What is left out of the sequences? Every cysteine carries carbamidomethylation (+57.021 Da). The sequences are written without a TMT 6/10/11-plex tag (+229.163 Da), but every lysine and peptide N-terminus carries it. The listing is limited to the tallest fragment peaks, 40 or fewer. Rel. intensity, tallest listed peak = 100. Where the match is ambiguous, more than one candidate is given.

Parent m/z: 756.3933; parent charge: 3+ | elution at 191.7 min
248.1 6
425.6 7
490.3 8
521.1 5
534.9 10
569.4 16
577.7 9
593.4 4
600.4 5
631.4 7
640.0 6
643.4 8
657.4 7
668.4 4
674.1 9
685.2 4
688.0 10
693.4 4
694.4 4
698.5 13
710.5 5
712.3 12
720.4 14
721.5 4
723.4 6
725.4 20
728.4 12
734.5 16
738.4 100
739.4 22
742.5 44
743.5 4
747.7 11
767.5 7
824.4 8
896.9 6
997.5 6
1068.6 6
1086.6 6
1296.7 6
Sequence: YNFLTEALDFVGVHQER
Estimated probability: 0.99
PTMs: only the fixed ones | Error: -0.2 ppm | Intensity explained: 24% | Backbone bonds with an ion: 9 of 16 | Protein: Nucleoporin NUP188 (Nup188, Q6ZQH8) | Protein positions: 1413-1429 | Taxon: Mus musculus | Measured neutral mass: 2266.158 Da
Identified fragments: 725.4 (y6); 569.4 (y4); 534.9 (y9-H2O++ or b7++); 490.3 (b2-NH3); 824.4 (y7); 767.5 (b4); 640.0 (b9-H2O++); 1068.6 (b7); 1086.6 (y9); 997.5 (b6); 1296.7 (b9); 600.4 (y10++); 668.4 (y5)

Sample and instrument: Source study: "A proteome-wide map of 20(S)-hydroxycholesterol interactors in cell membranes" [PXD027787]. The specimen is from Mus musculus. Recorded for this sample: strain: NIH3T3; material: cell lysate; extract: biotinylated 20(S)-hydroxycholesterol probe pulldown; method: TMT6plex labelling, real-time search. Protease for the digest: trypsin. Fragmentation was done with CID. Fragment masses are of low resolution, good to about 0.5 m/z.